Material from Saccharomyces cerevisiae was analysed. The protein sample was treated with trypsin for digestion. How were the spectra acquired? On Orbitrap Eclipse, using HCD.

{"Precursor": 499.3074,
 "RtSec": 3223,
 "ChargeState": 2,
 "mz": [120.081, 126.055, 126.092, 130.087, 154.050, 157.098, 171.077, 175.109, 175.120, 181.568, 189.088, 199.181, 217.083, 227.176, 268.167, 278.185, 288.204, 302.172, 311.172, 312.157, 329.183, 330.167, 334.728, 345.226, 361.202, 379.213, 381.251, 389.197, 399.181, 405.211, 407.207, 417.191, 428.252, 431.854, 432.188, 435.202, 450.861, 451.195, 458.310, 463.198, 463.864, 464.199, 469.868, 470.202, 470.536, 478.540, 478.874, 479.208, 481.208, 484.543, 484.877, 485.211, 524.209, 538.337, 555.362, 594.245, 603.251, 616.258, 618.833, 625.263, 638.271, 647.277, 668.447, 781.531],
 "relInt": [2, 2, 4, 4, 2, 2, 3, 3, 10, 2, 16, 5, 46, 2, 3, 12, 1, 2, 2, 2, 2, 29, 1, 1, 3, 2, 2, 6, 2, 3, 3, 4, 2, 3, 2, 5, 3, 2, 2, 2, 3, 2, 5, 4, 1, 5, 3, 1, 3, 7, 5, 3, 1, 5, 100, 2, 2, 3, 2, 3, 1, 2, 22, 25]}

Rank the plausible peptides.
- SELLPK[+42.0106]LR (prob. 99%)

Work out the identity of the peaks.
- 175.12: y(1) +R
- 288.20: y(2) +L
- 458.31: y(3) +K[+42.0106]
- 555.36: y(4) +P
- 278.19: y(4)^2
- 668.45: y(5) +L
- 334.73: y(5)^2
- 781.53: y(6) +L
- 217.08: b(2) +SE
- 330.17: b(3) +L
- 538.34: y(4)-17
- 312.16: b(3)-18
- 189.09: a(2)
- 302.17: a(3)
- 199.18: int. LL-28
- 227.18: int. LL
- 268.17: int. PK[+42.0106]
- 381.25: int. LPK[+42.0106]
- 126.09: Imm-K(ac)-17

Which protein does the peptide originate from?
Hsp90 co-chaperone AHA1 (AHA1, Q12449), residues 129 to 136.

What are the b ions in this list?
b2 and b3.